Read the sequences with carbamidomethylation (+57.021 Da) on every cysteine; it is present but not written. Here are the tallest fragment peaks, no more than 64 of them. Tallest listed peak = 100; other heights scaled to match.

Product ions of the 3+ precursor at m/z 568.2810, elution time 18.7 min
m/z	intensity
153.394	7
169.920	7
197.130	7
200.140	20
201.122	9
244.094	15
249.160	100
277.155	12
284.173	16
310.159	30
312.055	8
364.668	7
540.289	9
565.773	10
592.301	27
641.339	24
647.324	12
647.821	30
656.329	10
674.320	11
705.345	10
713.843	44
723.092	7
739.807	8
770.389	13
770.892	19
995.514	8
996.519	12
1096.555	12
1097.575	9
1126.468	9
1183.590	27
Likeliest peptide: YLDQSTK[+226.0776]TQQHK [90%]
Calculated mass: 1701.8145 Da
Bonds covered: 9 of 11
Precursor neutral mass: 1701.821 Da
Stretches of unproven order: H11-K12
Annotation: 244.094 = internal DQ; 249.160 = a2; 277.155 = b2; 284.173 = y2; 540.289 = y4; 592.301 = y8^2+; 641.339 = y5; 647.324 = y9-H2O^2+; 647.821 = y9-NH3^2+; 656.329 = y9^2+; 713.843 = y10^2+; 770.389 = y11^2+; 770.892 = y11^2+ M+1; 995.514 = y6; 1096.555 = y7; 1183.590 = y8

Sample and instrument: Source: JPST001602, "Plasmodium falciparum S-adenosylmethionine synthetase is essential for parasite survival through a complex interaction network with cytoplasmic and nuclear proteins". Conditions of this sample: organism: Plasmodium falciparum; strain: NF54; extract: streptavidin pull-down of biotinylated proteins; method: nanoLC-MS/MS Orbitrap Exploris 480 DDA positive mode. Enzymatic digestion was performed using trypsin. The data were collected using HCD fragmentation.